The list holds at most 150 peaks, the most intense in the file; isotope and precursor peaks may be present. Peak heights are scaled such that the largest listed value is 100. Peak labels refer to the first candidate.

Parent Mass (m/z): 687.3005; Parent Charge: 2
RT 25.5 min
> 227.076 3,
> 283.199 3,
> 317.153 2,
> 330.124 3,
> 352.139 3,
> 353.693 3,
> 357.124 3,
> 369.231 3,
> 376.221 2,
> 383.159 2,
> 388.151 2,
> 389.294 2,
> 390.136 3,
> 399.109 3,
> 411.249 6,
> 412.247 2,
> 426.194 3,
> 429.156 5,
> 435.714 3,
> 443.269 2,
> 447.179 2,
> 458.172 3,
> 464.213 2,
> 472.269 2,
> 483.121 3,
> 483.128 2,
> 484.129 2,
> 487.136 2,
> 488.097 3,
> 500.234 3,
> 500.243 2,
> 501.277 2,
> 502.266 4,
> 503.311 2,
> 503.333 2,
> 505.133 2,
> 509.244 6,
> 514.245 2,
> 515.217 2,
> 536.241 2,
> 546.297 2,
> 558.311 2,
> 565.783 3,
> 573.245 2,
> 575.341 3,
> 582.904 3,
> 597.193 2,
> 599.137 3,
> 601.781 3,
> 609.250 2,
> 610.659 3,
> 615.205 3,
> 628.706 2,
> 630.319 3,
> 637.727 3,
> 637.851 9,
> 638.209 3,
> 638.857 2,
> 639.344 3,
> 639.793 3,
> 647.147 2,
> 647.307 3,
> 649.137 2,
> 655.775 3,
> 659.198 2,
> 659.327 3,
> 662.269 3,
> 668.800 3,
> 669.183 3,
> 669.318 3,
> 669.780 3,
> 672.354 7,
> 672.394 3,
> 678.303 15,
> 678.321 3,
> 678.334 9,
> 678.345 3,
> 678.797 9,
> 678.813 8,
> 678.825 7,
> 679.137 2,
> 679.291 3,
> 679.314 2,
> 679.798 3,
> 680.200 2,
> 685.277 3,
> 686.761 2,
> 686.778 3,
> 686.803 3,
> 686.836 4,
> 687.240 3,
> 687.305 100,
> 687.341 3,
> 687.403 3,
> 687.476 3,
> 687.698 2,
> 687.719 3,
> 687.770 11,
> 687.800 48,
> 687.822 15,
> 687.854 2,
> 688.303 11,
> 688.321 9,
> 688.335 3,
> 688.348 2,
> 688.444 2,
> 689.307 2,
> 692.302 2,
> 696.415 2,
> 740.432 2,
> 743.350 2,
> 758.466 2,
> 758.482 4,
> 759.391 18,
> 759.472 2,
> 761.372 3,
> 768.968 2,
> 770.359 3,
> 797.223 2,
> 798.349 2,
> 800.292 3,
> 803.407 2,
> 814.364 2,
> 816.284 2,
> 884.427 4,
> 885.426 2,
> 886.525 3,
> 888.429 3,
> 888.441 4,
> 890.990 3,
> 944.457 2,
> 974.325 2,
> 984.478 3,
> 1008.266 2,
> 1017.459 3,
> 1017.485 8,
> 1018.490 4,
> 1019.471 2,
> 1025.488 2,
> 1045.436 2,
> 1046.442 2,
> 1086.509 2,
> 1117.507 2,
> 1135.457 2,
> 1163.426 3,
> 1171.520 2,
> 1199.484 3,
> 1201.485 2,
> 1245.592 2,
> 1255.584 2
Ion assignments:
* 411.249 = y3 +VHR
* 558.311 = y4 +F
* 672.354 = y5 +N
* 759.391 = y6 +S
* 888.429 = y7 +E
* 1017.485 = y8 +E
* 509.244 = y8 2+
* 565.783 = y9 2+ +L
* 357.124 = b2 +Y[+79.9663]L
* 615.205 = b4 +EE
* 816.284 = b6 +SN
* 1199.484 = b9 +FVH
* 435.714 = y7-H2O 2+
* 500.234 = y8-H2O 2+
* 597.193 = b4-H2O
* 458.172 = a3
* 678.303 = p-H2O 2+
* 678.797 = p-NH3 2+
* 1018.490 = y8 iso1
Peptide matches:
  Y[+79.9663]LEESNFVHR: 0.99
Mods: phosphorylation on Y1 | Molecular formula: C58H85N16O21P | Precursor error: +3.8 ppm | Matched intensity: 16% | Backbone bonds with an ion: 8 of 9 | From protein: Tyrosine-protein kinase SYK (SYK, P43405) | Precursor neutral mass: 1372.586 Da

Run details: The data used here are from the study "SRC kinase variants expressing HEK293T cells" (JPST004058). The sample originates from Homo sapiens. Protease for the digest: trypsin.